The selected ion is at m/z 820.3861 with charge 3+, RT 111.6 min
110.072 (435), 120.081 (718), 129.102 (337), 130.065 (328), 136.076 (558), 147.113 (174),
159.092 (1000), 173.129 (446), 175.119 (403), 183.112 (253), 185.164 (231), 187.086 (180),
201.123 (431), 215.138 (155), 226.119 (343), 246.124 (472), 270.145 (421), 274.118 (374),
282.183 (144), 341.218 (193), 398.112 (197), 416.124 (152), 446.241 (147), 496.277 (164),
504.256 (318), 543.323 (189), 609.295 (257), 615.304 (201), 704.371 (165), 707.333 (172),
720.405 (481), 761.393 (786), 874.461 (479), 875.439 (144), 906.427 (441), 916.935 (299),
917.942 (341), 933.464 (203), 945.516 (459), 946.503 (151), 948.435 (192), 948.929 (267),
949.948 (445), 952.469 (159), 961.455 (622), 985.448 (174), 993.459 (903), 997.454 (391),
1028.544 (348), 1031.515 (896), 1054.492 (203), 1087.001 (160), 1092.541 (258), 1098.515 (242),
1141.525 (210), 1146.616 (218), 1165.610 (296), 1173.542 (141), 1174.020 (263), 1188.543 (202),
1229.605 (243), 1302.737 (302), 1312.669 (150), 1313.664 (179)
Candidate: ISSWSSGNTYFHM[+15.9949]ALGSLGQGSR
Confidence in the match: confident
Modified residues: oxidation on M13
Chemical formula: C106H159N31O35S
Monoisotopic mass: 2458.1336 Da
Precursor mass error: +1.2 ppm
Explained intensity: 59%
Cleavages seen: 13 of 22
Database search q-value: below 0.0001
From protein: Unconventional myosin-VIIb (Myo7b, Q99MZ6)
Organism: Mus musculus
Observed mass: 2458.136 Da
Annotated peaks: 175.119 is y1, 504.256 is y5, 704.371 is y7, 761.393 is y8, 874.461 is y9, 945.516 is y10, 1092.541 is y11, 1229.605 is y12, 615.304 is y12++, 906.427 is y17++, 949.948 is y18++, 993.459 is y19++, 1173.542 is y22++, 201.123 is b2, 1028.544 is y11-CH4SO, 1165.610 is y12-CH4SO, 1312.669 is y13-CH4SO, 917.942 is y18-CH4SO++, 961.455 is y19-CH4SO++, 183.112 is b2-H2O, 270.145 is b3-H2O, 173.129 is a2, 246.124 is int SW-CO, 274.118 is int SW, 110.072 is imm. H, 120.081 is imm. F, 136.076 is imm. Y, 159.092 is imm. W, 1313.664 is y13-CH4SO isotope

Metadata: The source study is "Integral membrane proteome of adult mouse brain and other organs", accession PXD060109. Sample species: Mus musculus. Sample details: genotype: wild type; material: kidney; extract: integral membrane fraction (carbonate-extracted); time: adult. The peptides come from proteins digested with trypsin.